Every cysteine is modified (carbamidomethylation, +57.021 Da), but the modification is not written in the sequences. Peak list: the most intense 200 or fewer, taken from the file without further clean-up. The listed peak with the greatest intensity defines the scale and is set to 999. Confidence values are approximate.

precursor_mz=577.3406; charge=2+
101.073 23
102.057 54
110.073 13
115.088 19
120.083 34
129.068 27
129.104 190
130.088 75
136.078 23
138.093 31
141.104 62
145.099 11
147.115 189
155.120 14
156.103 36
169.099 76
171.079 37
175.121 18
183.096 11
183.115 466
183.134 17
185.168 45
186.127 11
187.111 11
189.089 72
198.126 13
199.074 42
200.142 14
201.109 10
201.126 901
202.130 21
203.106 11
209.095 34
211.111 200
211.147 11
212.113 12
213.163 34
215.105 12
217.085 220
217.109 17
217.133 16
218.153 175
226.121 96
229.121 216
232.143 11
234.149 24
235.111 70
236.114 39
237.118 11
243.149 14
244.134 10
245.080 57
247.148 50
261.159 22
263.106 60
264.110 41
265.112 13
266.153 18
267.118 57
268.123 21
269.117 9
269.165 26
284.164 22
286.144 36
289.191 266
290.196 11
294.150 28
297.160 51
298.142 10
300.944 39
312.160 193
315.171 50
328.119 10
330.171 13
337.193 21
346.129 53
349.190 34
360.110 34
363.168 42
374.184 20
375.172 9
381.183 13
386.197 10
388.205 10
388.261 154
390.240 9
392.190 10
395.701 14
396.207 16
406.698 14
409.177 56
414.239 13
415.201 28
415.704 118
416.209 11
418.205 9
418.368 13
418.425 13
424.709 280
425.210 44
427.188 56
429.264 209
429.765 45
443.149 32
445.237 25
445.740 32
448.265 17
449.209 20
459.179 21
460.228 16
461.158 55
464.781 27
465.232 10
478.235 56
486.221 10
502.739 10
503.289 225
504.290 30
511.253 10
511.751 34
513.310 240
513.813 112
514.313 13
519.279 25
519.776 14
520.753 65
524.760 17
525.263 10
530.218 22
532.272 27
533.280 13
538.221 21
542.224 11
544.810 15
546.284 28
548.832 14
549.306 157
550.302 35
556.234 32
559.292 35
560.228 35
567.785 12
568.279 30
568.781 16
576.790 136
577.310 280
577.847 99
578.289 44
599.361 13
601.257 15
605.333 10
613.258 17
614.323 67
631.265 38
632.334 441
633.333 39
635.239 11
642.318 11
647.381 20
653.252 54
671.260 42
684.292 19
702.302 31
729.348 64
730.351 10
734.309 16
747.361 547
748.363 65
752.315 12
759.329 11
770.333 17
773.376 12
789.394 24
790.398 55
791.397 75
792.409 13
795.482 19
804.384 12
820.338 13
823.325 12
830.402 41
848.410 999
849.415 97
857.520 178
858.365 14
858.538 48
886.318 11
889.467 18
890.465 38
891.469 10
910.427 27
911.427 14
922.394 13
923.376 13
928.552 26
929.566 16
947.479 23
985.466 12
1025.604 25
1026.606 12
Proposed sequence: GAPAPIKEGVSK - likely
Measured neutral mass: 1152.667 Da
Annotation: 101.073: a2 | 102.057: E immonium | 129.068: b2 | 129.104: y1-H2O | 130.088: y1-NH3 | 147.115: y1 | 198.126: a3 | 226.121: b3 | 234.149: y2 | 269.165: a4 | 297.160: b4 | 390.240: y4 | 429.264: y8²⁺ | 429.765: y8²⁺ M+1 | 464.781: y9²⁺ | 513.310: y10²⁺ | 513.813: y10²⁺ M+1 | 514.313: y10²⁺ M+2 | 519.279: y5 | 548.832: y11²⁺ | 647.381: y6 | 857.520: y8 | 928.552: y9 | 1025.604: y10 | 1026.606: y10 M+1

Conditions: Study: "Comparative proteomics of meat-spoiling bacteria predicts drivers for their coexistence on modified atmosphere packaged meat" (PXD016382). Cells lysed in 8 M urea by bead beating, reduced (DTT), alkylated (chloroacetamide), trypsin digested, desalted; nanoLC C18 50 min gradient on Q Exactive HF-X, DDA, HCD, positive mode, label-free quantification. Sample details: material: bacterial cells; medium: meat simulation medium; time: exponential growth phase. Cleavage enzyme: trypsin. Instrument: Q Exactive HF-X (fragmentation by HCD).